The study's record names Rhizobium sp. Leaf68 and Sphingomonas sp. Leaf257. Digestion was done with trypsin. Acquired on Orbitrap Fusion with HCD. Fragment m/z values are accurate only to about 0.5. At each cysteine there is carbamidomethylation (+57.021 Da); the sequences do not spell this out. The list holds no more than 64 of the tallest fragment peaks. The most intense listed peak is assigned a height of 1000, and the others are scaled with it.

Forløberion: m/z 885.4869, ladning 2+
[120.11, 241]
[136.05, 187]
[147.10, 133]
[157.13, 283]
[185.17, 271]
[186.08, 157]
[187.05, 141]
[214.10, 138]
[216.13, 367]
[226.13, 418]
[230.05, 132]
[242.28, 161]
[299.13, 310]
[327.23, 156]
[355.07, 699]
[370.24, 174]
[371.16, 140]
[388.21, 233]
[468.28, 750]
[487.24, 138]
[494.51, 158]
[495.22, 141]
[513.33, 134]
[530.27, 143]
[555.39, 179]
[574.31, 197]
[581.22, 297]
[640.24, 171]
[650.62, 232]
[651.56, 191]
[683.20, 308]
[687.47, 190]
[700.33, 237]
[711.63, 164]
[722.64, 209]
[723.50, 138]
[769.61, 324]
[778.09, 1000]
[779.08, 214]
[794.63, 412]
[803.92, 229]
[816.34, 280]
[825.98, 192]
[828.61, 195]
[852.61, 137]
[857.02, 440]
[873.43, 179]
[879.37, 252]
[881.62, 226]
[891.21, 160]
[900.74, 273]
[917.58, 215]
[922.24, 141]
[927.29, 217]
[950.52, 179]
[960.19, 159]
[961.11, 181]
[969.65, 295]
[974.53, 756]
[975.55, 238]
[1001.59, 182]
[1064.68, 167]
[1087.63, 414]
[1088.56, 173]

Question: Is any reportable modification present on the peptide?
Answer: No.

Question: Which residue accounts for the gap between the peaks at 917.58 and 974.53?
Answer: Peak-to-peak difference 56.95; matches glycine (G), residue mass 57.02.

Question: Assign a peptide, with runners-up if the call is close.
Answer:
1. SQPQEIIGTELSVQIK | 99%

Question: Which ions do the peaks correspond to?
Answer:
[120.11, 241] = ?
[136.05, 187] = ?
[147.10, 133] = y1
[157.13, 283] = ?
[185.17, 271] = ?
[186.08, 157] = ?
[187.05, 141] = ?
[214.10, 138] = ?
[216.13, 367] = b2
[226.13, 418] = ?
[230.05, 132] = ?
[242.28, 161] = ?
[299.13, 310] = ?
[327.23, 156] = ?
[355.07, 699] = ?
[370.24, 174] = y3-H2O
[371.16, 140] = ?
[388.21, 233] = y3
[468.28, 750] = ?
[487.24, 138] = y4
[494.51, 158] = ?
[495.22, 141] = ?
[513.33, 134] = ?
[530.27, 143] = ?
[555.39, 179] = ?
[574.31, 197] = y5
[581.22, 297] = ?
[640.24, 171] = ?
[650.62, 232] = ?
[651.56, 191] = ?
[683.20, 308] = b6
[687.47, 190] = y6
[700.33, 237] = ?
[711.63, 164] = ?
[722.64, 209] = ?
[723.50, 138] = ?
[769.61, 324] = ?
[778.09, 1000] = y14^2+
[779.08, 214] = ?
[794.63, 412] = ?
[803.92, 229] = ?
[816.34, 280] = y7
[825.98, 192] = ?
[828.61, 195] = ?
[852.61, 137] = ?
[857.02, 440] = ?
[873.43, 179] = ?
[879.37, 252] = ?
[881.62, 226] = ?
[891.21, 160] = ?
[900.74, 273] = ?
[917.58, 215] = y8
[922.24, 141] = ?
[927.29, 217] = ?
[950.52, 179] = ?
[960.19, 159] = ?
[961.11, 181] = ?
[969.65, 295] = ?
[974.53, 756] = y9
[975.55, 238] = y9 iso1
[1001.59, 182] = ?
[1064.68, 167] = ?
[1087.63, 414] = y10
[1088.56, 173] = y10 iso1